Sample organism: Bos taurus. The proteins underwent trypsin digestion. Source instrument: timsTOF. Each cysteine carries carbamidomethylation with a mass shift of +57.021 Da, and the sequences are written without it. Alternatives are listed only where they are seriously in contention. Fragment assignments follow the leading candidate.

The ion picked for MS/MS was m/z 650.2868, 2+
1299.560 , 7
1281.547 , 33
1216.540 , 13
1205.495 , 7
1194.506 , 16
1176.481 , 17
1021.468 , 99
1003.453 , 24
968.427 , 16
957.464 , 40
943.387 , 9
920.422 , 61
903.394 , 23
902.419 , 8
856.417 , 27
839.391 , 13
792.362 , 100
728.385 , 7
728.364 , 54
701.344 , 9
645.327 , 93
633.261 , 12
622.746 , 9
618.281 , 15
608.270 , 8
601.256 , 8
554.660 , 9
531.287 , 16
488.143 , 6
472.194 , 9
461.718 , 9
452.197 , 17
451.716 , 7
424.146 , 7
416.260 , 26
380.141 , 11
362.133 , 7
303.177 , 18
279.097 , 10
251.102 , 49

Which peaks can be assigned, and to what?
251.102: a2
279.097: b2
303.177: y2
362.133: b3-H2O
380.141: b3
416.260: y3
452.197: y7-NH3 2+
531.287: y4
618.281: prec-CH4SO 2+
645.327: y5
728.364: y6-CH4SO
792.362: y6
902.419: y7-H2O
903.394: y7-NH3
920.422: y7
1003.453: y8-H2O
1021.468: y8
1299.560: prec

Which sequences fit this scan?
DYTQM[+15.9949]NDLQR
Certainty: firm
Alternative assignments: n/a

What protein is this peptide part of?
Glutathione peroxidase 1 (GPX1, P00435), residues 58 to 67.

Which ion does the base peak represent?
You are looking at y6 at m/z 792.362, which corresponds to the last 6 residues (MNDLQR), charge 1+.